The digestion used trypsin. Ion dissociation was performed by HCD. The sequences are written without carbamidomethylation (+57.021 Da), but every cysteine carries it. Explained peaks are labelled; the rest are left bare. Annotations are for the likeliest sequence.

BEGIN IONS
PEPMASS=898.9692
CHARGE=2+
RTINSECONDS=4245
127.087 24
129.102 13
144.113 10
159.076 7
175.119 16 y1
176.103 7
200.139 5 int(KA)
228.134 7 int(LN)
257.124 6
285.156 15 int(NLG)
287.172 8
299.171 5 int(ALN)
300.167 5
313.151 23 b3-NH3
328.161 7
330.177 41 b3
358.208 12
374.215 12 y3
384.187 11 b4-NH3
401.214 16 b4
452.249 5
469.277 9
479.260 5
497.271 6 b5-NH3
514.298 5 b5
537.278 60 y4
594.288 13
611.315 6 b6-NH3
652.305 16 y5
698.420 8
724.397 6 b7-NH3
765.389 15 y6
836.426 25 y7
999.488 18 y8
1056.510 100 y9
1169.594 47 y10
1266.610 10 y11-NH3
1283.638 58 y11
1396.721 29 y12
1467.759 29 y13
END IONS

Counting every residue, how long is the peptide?
It contains 16 residues.

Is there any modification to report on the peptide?
Yes. Present: carbamylation on the N-terminus.

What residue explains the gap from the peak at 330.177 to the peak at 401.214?
Spacing 71.037 -> alanine (A), residue mass 71.037.

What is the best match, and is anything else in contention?
(carb)-TGKALNLGYALDYAQR (confidence 98%)

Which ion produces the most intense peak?
The peak at m/z 1056.510 belongs to y9, i.e. the last 9 residues (GYALDYAQR), charge 1+.